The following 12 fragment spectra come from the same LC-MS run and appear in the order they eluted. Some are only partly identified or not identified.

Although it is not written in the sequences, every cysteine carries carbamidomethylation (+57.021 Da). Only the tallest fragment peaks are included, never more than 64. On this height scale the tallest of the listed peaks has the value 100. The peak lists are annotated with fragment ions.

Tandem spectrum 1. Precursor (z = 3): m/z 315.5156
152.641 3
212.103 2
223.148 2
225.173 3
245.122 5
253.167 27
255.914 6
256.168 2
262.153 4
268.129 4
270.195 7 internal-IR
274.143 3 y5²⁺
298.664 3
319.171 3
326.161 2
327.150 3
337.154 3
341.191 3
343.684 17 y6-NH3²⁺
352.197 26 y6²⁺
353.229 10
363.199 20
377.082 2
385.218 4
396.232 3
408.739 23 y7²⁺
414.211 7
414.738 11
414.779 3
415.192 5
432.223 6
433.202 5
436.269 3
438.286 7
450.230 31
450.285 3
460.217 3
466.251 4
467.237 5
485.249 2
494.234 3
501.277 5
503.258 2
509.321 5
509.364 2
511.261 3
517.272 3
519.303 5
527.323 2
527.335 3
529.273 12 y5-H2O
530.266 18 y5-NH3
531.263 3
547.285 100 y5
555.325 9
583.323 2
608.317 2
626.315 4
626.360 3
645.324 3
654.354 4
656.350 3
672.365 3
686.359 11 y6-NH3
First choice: QIRQGNTK [60%]; or other [40%]

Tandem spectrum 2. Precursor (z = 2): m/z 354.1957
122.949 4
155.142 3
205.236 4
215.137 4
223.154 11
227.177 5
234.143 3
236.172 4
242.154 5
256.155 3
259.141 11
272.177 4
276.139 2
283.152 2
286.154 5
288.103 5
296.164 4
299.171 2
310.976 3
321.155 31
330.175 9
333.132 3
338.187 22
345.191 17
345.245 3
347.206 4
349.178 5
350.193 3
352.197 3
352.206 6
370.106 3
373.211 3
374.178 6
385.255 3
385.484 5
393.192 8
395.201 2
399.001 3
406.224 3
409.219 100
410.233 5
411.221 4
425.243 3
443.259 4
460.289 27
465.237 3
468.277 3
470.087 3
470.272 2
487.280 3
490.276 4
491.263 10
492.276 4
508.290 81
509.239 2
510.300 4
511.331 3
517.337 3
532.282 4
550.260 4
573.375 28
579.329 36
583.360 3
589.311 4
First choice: none found

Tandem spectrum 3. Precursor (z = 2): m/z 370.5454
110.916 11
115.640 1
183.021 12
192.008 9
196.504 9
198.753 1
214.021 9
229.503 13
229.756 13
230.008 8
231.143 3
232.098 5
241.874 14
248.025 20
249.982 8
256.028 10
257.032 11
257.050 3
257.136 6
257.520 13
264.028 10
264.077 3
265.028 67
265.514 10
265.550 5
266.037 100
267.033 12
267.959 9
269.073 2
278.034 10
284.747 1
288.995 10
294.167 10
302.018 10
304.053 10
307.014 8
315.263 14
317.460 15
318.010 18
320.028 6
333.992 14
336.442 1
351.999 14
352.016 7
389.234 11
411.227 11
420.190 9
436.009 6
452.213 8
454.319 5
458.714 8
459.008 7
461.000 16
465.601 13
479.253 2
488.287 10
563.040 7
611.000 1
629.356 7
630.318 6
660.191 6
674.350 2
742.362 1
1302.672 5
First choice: no reliable match

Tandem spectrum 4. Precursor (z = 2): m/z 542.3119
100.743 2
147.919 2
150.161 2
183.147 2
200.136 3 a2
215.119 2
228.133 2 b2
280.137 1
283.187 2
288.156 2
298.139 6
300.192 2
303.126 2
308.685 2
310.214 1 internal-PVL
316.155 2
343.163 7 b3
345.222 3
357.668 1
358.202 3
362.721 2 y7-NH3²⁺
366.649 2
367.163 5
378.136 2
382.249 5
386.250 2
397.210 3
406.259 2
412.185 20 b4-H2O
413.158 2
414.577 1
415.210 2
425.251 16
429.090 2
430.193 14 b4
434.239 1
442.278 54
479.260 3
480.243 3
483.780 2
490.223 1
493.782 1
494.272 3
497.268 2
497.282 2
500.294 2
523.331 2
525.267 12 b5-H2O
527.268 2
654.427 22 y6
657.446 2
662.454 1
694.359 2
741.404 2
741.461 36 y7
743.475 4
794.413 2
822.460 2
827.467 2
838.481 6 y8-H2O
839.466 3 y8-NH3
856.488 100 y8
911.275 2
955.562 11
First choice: VQDSLGPVLR [90%]

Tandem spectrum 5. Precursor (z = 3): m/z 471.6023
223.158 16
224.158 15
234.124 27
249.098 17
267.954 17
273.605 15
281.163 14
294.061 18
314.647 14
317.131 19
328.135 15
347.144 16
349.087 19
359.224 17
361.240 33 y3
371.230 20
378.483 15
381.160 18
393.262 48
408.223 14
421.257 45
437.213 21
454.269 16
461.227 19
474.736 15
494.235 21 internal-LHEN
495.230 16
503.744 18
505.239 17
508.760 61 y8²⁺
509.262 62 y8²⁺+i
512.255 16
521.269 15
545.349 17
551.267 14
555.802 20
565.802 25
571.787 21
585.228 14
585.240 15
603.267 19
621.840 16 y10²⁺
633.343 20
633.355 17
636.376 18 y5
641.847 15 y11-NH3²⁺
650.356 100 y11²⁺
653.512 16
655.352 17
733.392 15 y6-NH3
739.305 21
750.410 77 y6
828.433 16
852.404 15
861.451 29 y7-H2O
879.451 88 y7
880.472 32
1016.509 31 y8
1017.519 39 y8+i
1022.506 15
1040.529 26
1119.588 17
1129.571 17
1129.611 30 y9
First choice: IGILHENFQTLK [99%]

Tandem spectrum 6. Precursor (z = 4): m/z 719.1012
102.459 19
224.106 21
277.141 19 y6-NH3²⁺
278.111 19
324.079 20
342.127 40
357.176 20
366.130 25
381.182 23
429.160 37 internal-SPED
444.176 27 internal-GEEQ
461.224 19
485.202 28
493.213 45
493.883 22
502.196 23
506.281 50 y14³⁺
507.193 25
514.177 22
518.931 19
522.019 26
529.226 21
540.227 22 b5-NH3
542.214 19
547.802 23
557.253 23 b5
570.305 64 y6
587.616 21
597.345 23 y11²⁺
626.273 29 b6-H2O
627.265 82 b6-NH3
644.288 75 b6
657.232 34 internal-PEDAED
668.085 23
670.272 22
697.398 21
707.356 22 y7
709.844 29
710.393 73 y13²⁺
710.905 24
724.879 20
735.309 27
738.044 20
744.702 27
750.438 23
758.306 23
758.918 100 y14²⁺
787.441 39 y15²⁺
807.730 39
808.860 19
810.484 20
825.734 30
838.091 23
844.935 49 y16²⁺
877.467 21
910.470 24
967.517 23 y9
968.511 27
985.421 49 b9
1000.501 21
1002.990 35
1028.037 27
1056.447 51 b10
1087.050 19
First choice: IGEEQSPEDAEDGPPELLFIHGGHTAK [90%]

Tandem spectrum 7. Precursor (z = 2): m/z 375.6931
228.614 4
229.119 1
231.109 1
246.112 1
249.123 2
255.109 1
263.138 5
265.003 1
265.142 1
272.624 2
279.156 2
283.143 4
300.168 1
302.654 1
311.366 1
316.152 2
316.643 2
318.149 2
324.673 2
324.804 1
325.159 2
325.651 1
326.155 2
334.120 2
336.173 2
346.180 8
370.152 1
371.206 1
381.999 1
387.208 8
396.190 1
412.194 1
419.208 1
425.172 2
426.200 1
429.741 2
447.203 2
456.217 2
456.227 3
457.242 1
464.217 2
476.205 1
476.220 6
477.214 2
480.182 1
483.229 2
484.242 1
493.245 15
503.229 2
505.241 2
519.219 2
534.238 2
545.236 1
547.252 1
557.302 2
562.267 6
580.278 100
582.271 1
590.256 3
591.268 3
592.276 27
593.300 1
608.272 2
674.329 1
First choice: no peptide assigned

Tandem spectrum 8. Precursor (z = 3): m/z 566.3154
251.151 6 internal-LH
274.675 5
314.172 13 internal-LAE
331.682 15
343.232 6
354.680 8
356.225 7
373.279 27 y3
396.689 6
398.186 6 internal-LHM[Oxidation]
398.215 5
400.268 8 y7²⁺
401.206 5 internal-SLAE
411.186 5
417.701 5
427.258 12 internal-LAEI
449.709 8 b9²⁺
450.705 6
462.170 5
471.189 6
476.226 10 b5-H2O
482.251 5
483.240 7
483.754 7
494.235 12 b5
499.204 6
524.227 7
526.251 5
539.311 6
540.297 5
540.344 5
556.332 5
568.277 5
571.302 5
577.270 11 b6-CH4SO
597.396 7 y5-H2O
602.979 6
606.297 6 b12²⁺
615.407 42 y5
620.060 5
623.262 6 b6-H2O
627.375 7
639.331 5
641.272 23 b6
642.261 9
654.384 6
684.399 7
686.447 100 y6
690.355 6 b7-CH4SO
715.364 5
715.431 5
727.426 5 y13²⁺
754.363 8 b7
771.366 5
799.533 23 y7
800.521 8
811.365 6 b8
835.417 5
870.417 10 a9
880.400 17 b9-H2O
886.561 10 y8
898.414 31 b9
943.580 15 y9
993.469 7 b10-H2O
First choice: DGALHM[Oxidation]IGSLAEILLK [99%]

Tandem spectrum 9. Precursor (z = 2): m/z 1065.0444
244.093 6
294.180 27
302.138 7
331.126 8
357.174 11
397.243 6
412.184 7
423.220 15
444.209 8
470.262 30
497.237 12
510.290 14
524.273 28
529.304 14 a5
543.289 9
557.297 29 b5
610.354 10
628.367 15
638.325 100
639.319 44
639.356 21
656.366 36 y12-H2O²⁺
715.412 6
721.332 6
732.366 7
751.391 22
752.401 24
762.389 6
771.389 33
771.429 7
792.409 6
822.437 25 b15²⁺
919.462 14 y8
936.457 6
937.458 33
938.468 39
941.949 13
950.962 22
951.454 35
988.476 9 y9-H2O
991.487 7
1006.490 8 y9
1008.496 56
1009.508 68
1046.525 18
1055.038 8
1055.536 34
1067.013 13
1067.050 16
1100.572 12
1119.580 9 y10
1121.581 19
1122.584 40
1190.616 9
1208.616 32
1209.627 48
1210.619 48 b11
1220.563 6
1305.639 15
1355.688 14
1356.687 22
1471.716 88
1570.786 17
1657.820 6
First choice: HKGHPQDPLLSQFSAMAHK [60%]; or other [40%]

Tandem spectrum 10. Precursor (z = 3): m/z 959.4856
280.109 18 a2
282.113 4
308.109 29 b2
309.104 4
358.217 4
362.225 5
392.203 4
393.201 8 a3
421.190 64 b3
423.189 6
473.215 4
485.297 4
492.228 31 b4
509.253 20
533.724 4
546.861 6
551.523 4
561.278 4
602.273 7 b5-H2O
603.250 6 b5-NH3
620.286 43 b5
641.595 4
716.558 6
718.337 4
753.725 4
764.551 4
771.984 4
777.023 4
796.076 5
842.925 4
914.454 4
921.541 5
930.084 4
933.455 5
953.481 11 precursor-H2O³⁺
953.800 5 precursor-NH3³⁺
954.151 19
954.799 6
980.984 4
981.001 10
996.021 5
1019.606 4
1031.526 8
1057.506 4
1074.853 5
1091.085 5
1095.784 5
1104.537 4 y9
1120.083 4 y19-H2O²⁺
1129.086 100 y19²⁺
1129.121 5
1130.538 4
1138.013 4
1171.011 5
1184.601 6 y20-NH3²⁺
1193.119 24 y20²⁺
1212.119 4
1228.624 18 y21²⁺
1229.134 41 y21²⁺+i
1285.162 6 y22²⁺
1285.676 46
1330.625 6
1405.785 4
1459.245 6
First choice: CFLAQPVTLLDIYTHWQQTSELGR [60%]; or other [40%]

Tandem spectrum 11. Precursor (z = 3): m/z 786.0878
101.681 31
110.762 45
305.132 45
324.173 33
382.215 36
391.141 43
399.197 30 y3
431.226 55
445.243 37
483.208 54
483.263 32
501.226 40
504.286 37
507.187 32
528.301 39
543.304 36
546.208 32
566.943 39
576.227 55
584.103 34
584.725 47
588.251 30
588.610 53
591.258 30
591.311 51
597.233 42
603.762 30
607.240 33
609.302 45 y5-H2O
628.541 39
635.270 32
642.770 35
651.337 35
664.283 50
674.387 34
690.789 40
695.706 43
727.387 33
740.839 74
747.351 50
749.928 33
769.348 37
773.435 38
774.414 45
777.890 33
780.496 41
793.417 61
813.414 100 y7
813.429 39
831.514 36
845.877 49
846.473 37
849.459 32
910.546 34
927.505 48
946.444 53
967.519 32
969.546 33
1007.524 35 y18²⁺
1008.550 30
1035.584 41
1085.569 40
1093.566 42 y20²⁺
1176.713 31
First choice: AVTAM[Oxidation]GILNTIDTLLSVVEDHK [60%]; or other [40%]

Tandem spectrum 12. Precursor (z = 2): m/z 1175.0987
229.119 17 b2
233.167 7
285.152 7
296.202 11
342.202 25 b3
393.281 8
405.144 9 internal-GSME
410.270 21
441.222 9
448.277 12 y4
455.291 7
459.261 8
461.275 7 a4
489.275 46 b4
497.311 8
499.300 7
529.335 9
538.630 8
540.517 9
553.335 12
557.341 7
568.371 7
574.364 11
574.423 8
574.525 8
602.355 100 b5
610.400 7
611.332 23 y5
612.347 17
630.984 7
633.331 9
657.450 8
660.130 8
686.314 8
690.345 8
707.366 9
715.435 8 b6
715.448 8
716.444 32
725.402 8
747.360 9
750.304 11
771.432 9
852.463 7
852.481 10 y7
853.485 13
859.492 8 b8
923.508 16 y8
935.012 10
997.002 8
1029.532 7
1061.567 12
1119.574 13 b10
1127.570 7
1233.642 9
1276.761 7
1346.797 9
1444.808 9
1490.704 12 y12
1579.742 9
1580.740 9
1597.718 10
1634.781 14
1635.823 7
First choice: DLIFLIGSMECFAQLYSTLK [99%]

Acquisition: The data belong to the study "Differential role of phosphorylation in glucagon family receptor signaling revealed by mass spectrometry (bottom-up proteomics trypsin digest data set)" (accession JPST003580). The analysed material came from Homo sapiens. Conditions of this sample: strain: FreeStyle 293-F; material: cells; treatment: vehicle (DMSO); time: 10 min. The peptides come from proteins digested with trypsin.